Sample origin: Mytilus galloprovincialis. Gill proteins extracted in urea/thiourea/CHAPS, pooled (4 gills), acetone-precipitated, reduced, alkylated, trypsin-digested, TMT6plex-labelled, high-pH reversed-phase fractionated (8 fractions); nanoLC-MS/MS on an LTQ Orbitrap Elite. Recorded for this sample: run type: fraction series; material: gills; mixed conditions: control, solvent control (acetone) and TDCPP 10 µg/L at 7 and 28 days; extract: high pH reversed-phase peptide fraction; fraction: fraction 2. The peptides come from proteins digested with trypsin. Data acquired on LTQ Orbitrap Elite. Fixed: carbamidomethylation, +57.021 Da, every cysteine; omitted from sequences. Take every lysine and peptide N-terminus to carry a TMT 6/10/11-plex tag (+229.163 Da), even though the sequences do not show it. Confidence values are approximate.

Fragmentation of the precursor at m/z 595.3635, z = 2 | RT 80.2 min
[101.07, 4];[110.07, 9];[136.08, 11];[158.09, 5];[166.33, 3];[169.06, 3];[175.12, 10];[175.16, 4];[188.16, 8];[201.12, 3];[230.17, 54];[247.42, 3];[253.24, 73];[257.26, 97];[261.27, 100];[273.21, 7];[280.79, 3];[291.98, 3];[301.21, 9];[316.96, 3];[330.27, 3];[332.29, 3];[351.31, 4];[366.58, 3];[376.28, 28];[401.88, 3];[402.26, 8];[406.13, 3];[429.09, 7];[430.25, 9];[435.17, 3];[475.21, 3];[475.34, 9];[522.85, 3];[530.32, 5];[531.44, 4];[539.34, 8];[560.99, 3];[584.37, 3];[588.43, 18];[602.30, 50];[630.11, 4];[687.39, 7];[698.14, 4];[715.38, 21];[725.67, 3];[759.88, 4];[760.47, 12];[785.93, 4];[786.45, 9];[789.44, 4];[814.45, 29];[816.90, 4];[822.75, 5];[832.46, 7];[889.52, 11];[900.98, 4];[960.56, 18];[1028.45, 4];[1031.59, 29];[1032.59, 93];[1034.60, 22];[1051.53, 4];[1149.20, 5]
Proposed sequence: AEGDLVK
Probability correct: 0.90
PTMs: only the fixed ones
Precursor error: +0.4 ppm
Explained intensity: 31%
From protein: Troponin I (MGAL_10B028656, A0A8B6HST1)
Residues: 668-674
Organism: Mytilus galloprovincialis
Measured neutral mass: 1188.712 Da
Fragment assignments: [(230.17, "tag ion"), (273.21, "a1"), (301.21, "b1"), (376.28, "y1"), (402.26, "a2"), (430.25, "b2"), (475.34, "y2"), (588.43, "y3"), (602.30, "b4"), (687.39, "a5"), (715.38, "b5"), (760.47, "y5"), (786.45, "a6"), (814.45, "b6"), (889.52, "y6")]